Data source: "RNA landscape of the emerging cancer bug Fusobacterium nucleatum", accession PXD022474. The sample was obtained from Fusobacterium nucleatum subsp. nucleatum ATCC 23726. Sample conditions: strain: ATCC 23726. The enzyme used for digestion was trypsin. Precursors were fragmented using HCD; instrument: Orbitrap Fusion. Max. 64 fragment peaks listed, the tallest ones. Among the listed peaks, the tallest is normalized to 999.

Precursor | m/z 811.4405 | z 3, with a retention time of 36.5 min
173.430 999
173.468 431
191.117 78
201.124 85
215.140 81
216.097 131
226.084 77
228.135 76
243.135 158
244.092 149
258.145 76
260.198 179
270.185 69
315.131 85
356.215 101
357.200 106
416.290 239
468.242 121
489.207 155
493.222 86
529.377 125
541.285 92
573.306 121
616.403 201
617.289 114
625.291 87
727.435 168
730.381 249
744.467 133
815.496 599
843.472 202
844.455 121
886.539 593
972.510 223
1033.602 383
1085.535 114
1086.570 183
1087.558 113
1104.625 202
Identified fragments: y8+ 815.496, y9+ 886.539, y10+ 1033.602, b6+ 730.381, y4+ 416.290, b8+ 972.510, b7+ 843.472, y11+ 1104.625, y6+ 616.403, y2+ 260.198, y7-NH3+ 727.435, internal-EL 243.135, internal-NE 244.092, y7+ 744.467, internal-QS 216.097, y5+ 529.377, b5+ 617.289, y20-NH3++ 1087.558, internal-NEA 315.131, internal-SL 201.124, internal-EL-CO 215.140, internal-NE-H2O 226.084, internal-LN 228.135, internal-SLG 258.145
Putative IDs:
- LKDMELIELNEAFAAQSLGVIK (prob. 99%)
Formula: C109H182N26O34S
Monoisotopic mass: 2431.3032 Da
Error: -1.5 ppm
Intensity explained: 62%
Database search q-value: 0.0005
Protein: Acetyl-CoA C-acetyltransferase (atoB, D5RE94)
Location: 308-329
Measured neutral mass: 2431.300 Da